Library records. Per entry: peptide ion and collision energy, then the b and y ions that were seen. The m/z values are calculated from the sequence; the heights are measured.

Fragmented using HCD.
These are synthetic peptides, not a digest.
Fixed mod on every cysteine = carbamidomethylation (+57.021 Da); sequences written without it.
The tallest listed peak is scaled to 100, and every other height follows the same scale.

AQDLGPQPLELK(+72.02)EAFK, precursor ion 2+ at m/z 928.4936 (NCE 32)
147.113/9 = y1; 200.103/40 = b2; 294.181/11 = y2; 315.130/100 = b3; 365.218/8 = y3; 428.214/7 = b4
485.235/12 = b5; 494.261/14 = y4; 573.824/4 = y9^2; 582.288/3 = b6; 686.380/5 = y11^2; 694.377/19 = y5
710.347/5 = b7; 714.890/2 = y12^2; 771.432/3 = y13^2; 807.400/1 = b8; 807.461/14 = y6; 892.975/1 = y15^2
920.484/3 = b9; 936.504/15 = y7; 1049.588/3 = y8; 1146.641/90 = y9; 1162.610/1 = b11; 1274.699/1 = y10
1371.752/24 = y11; 1428.773/36 = y12; 1541.857/1 = y13; 1562.806/1 = b14; 1656.884/4 = y14; 1709.875/1 = b15

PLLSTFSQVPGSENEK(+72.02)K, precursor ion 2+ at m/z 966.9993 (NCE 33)
147.113/10 = y1; 211.144/29 = b2; 324.228/13 = b3; 347.229/11 = y2; 411.260/6 = b4; 590.314/5 = y4
719.357/5 = y5; 874.467/8 = b8; 960.463/100 = y8; 973.535/6 = b9; 1059.532/14 = y9; 1187.590/5 = y10
1274.622/18 = y11; 1421.691/11 = y12

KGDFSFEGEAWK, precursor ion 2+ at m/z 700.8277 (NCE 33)
147.113/100 = y1; 186.124/23 = b2; 301.151/12 = b3; 333.192/23 = y2; 404.229/17 = y3; 590.293/15 = y5
719.336/7 = y6; 811.362/11 = b7; 866.404/9 = y7; 953.436/20 = y8; 997.426/11 = b9; 1068.463/25 = b10
1100.505/10 = y9; 1254.543/8 = b11; 1272.553/23 = y11

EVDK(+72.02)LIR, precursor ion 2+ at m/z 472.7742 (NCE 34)
175.119/98 = y1; 229.118/7 = b2; 288.203/59 = y2; 301.205/3 = y4^2; 401.287/58 = y3; 601.403/27 = y4
716.430/100 = y5; 815.499/4 = y6